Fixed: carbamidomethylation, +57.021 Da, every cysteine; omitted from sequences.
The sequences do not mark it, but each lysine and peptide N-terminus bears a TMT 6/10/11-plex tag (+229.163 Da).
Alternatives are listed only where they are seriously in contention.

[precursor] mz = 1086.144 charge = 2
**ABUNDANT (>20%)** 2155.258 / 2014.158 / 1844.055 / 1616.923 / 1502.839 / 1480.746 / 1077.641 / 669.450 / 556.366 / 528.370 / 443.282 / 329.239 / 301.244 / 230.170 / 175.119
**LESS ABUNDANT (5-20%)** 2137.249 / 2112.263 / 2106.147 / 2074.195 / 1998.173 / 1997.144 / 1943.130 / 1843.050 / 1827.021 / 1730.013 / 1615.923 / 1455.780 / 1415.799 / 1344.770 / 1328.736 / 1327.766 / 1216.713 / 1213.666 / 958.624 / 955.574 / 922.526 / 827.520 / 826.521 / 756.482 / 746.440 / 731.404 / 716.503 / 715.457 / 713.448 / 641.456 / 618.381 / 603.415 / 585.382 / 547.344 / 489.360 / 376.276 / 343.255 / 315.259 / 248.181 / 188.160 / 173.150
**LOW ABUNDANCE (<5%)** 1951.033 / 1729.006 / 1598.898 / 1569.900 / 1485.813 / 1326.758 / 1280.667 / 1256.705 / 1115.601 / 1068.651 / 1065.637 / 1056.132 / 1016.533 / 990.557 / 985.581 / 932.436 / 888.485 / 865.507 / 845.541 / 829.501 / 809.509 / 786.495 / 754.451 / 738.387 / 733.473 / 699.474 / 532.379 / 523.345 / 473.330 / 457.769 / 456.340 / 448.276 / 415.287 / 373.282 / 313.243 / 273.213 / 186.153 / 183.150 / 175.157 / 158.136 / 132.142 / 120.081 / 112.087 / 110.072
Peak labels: imm(R-NH3) = 112.087, y1 = 175.119, cleaved tag = 230.170, a1 = 301.244, b1 = 329.239, a2 = 415.287, b2 = 443.282, a3 = 528.370, y2 = 532.379, b3 = 556.366, y3 = 603.415, a4 = 641.456, b4 = 669.450, y4-NH3 = 699.474, y4 = 716.503, b5 = 756.482, b6-H2O = 809.509, b6 = 827.520, y5 = 845.541, b7 = 955.574, y6 = 958.624, p-NH3 2+ = 1077.641, b9 = 1213.666, y8 = 1216.713, b10 = 1326.758, y9 = 1344.770, y10 = 1415.799, b11 = 1455.780, y11-NH3 = 1485.813, y11 = 1502.839, y12-NH3 = 1598.898, y12 = 1615.923, y13 = 1729.006, y14 = 1843.050
ID: VNLLSAQEEIELAKR
ID confidence: 99%
Molecular formula: C90[13C]8H169N23[15N]2O29
Monoisotopic mass: 2170.2727 Da
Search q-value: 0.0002
Source protein: RNA polymerase sigma factor SigA (sigA, P0A0I8)
Order not shown by the fragments: none

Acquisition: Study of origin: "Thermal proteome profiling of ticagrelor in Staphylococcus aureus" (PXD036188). The sample was prepared from Staphylococcus aureus. The sample: tmt mix: ticagrelor doses and temperatures (2D thermal proteome profiling). The proteins had been digested by trypsin. The peptides were measured on Q Exactive.